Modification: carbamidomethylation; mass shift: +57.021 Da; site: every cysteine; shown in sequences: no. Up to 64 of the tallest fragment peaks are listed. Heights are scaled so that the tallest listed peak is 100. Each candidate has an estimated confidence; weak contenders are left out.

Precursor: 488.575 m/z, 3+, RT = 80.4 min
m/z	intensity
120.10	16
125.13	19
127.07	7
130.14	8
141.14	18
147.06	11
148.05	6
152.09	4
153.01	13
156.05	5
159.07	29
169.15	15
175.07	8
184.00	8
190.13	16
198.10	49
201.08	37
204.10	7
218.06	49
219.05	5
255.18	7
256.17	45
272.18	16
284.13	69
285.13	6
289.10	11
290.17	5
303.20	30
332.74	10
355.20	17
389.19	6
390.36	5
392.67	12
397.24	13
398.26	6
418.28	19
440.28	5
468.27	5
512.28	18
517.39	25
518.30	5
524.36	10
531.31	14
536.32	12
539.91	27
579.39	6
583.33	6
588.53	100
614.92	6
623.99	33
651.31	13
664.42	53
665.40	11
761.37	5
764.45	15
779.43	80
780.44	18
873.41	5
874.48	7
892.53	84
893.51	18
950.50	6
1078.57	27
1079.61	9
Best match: GCAPWLDFVDRK
Chance of being right: 99%
PTMs: only the fixed ones | Matched intensity: 58% | Bonds covered: 10 of 11 | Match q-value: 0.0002
Fragment matches: immonium F at 120.10 | y1-NH3 at 130.14 | y1 at 147.06 | y2 2+ at 152.09 | immonium W at 159.07 | a2 at 190.13 | b2 at 218.06 | b3 at 289.10 | y2 at 303.20 | y5 2+ at 332.74 | y3 at 418.28 | y4 at 517.39 | y4 isotope at 518.30 | y8 2+ at 539.91 | y9-H2O 2+ at 579.39 | y9 2+ at 588.53 | y10-H2O 2+ at 614.92 | y10 2+ at 623.99 | y5 at 664.42 | y5 isotope at 665.40 | y6 at 779.43 | y6 isotope at 780.44 | y7-H2O at 874.48 | y7 at 892.53 | y7 isotope at 893.51 | y8 at 1078.57 | y8 isotope at 1079.61

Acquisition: Species listed for the study: Rhizobium sp. Leaf68 and Sphingomonas sp. Leaf257. The proteins had been digested by trypsin. Note that the data were acquired on Orbitrap Fusion with HCD fragmentation. Fragment tolerance: 0.5 m/z.